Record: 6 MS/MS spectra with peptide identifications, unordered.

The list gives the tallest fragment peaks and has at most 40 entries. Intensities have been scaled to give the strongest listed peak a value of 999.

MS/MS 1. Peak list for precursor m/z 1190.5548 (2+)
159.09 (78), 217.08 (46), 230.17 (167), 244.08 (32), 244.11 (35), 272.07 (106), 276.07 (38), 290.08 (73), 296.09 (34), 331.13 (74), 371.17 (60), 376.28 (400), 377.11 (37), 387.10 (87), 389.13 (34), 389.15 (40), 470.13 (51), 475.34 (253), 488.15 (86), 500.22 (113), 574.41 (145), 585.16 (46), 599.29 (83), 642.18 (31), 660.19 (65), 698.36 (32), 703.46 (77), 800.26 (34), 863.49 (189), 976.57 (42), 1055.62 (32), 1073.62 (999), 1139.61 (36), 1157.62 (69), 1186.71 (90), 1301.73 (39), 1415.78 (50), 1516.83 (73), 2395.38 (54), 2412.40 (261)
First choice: EC[Carbamidomethyl]DTDGWTNDIPIC[Carbamidomethyl]EVVK[TMT6plex]
Estimated confidence: 0.99
Explained peaks:
imm W	159.09
internal DT	217.08
whole tag	230.17
internal GW	244.11
b2-H2O	272.07
internal C[Carbamidomethyl]D	276.07
b2	290.08
internal TND	331.13
internal PIC[Carbamidomethyl]	371.17
y1	376.28
a3	377.11
b3-H2O	387.10
internal DTDG	389.13
internal C[Carbamidomethyl]EV	389.15
y2	475.34
b4-H2O	488.15
internal PIC[Carbamidomethyl]E	500.22
y3	574.41
internal PIC[Carbamidomethyl]EV	599.29
b6-H2O	660.19
internal PIC[Carbamidomethyl]EVV	698.36
y4	703.46
y5	863.49
y6	976.57
y7-H2O	1055.62
y7	1073.62
y8	1186.71
y9	1301.73
y10	1415.78
y11	1516.83

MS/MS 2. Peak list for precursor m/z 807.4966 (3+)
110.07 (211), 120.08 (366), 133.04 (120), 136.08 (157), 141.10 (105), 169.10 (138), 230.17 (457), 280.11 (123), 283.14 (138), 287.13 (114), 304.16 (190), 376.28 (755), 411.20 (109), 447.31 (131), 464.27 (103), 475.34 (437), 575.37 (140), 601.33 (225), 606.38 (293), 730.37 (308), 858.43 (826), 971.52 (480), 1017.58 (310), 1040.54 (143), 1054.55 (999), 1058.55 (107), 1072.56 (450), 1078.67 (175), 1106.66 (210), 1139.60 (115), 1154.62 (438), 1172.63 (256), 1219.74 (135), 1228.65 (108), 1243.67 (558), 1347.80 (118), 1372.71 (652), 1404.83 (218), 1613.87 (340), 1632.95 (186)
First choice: [TMT6plex]-EIK[TMT6plex]NYIQGINLVQAK[TMT6plex] as its M+2 isotope
Estimated confidence: 0.99
Explained peaks:
imm Y	136.08
whole tag	230.17
y1	376.28
y2	447.31
y3	575.37
a5	1078.67
b5	1106.66
b6	1219.74
b7	1347.80
b8	1404.83

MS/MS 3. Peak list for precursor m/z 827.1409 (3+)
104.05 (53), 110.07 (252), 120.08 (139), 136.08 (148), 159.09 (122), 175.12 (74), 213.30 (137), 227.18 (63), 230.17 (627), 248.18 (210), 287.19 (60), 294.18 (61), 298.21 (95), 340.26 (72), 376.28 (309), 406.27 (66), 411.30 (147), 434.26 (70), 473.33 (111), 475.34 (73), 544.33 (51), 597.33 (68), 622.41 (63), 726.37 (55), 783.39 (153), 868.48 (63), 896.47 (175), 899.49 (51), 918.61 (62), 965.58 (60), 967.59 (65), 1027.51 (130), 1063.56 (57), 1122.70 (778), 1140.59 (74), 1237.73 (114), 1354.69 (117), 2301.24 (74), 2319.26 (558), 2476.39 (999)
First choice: [TMT6plex]-GFYEGIMLVDGFK[TMT6plex]GQK[TMT6plex] as its M+3 isotope
Estimated confidence: 0.99
Explained peaks:
imm M	104.05
imm F	120.08
imm Y	136.08
whole tag	230.17
b1	287.19
y1	376.28
a2	406.27
b2	434.26
y3-NH3	544.33
b3	597.33
b4	726.37
b5	783.39
a6	868.48
b6	896.47
y4	918.61
b7	1027.51
y6	1122.70
b8	1140.59
y7	1237.73
b10	1354.69
precursor	2476.39

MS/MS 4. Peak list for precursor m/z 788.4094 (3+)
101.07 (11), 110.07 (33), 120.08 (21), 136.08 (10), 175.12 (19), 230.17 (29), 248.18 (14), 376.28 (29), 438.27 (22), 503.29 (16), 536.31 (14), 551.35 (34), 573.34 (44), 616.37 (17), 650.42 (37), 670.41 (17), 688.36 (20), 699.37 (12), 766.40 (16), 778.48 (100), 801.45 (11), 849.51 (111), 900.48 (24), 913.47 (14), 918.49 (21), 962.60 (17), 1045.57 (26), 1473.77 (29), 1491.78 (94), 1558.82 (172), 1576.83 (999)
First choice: [TMT6plex]-MAAISNTVQFLEEYC[Carbamidomethyl]K[TMT6plex] as its M+1 isotope
Estimated confidence: 0.85
Explained peaks:
imm Q	101.07
imm F	120.08
imm Y	136.08
whole tag	230.17
y1	376.28
b3	503.29
y2	536.31
b4	616.37
y3	699.37
b7-H2O	900.48
b7	918.49

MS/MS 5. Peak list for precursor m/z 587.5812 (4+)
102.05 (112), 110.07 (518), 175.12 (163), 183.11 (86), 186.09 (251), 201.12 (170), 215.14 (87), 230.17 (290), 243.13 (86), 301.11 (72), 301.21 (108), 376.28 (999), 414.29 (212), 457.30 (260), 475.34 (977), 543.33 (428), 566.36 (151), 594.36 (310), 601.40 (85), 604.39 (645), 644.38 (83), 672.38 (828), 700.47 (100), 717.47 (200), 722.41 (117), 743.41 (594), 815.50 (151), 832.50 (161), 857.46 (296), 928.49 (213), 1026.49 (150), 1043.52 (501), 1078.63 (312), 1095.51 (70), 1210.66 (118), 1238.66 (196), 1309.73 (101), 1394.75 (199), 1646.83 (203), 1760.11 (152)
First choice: [TMT6plex]-GFK[TMT6plex]ATDC[Carbamidomethyl]VGHDVVTLLR as its M+1 isotope
Estimated confidence: 0.90
Explained peaks:
imm H	110.07
y1	175.12
whole tag	230.17
y5^2+	301.21
y5	601.40
y6	700.47
y7	815.50
b6	1078.63
a7	1210.66
b7	1238.66
b9	1394.75
b11	1646.83

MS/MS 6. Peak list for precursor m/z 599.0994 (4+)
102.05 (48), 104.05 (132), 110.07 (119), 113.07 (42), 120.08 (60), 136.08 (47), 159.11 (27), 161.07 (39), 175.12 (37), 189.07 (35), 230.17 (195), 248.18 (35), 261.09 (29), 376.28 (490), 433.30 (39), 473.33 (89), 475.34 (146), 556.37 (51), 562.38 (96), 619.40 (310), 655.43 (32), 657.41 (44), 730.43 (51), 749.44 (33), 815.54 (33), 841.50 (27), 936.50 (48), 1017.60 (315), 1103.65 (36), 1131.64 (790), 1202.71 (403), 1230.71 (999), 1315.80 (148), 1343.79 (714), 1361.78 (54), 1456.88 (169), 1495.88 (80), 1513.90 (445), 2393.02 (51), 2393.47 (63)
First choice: [TMT6plex]-DIK[TMT6plex]SDNVLLGMEGSVK[TMT6plex] as its M+1 isotope
Estimated confidence: 0.99
Explained peaks:
imm E	102.05
imm M	104.05
internal GM-CO	161.07
internal GM	189.07
whole tag	230.17
internal ME	261.09
y1	376.28
y2	475.34
y3	562.38
y4	619.40
y5-H2O	730.43
b3	815.54
y7	936.50
b5	1017.60
a6	1103.65
b6	1131.64
a7	1202.71
b7	1230.71
a8	1315.80
b8	1343.79
b9	1456.88
b10	1513.90

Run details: The sample under study is from Homo sapiens. Digestion was done with trypsin. The measurements were made on Q Exactive HF-X. Note that fragments of known charge are reported as if singly charged.